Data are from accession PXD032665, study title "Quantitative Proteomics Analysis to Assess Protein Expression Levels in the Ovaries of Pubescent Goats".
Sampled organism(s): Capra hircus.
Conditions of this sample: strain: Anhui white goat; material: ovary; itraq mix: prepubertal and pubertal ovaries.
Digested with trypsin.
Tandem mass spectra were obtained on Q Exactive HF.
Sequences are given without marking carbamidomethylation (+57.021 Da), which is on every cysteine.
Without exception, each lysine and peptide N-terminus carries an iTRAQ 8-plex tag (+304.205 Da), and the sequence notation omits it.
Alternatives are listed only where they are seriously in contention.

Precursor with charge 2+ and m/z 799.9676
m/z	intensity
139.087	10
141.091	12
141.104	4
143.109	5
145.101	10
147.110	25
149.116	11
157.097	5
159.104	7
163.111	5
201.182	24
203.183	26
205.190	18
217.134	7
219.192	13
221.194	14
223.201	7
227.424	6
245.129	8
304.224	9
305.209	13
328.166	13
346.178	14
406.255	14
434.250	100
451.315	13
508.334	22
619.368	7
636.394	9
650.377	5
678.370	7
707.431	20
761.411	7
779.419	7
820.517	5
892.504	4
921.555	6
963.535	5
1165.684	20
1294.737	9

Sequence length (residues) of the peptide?
Residue count: 9.

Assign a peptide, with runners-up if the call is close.
EPFTIAQGK
Probability: 0.99

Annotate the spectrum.
y1 +K	451.315
y2 +G	508.334
y3 +Q	636.394
y4 +A	707.431
y5 +I	820.517
y6 +T	921.555
y8 +PF	1165.684
b1 +E	434.250
b3 +PF	678.370
b4 +T	779.419
b5 +I	892.504
b6 +A	963.535
y3-NH3	619.368
b4-H2O	761.411
a1	406.255
a3	650.377
whole tag	305.209

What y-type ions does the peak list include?
y1, y2, y3, y4, y5, y6 and y8.

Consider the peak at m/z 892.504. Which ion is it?
The peak at m/z 892.504 is the ion b5, which here means the first 5 residues (EPFTI), charge 1+.

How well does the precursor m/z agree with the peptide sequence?
The theoretical m/z is 799.9717, which gives an error of -5.2 ppm.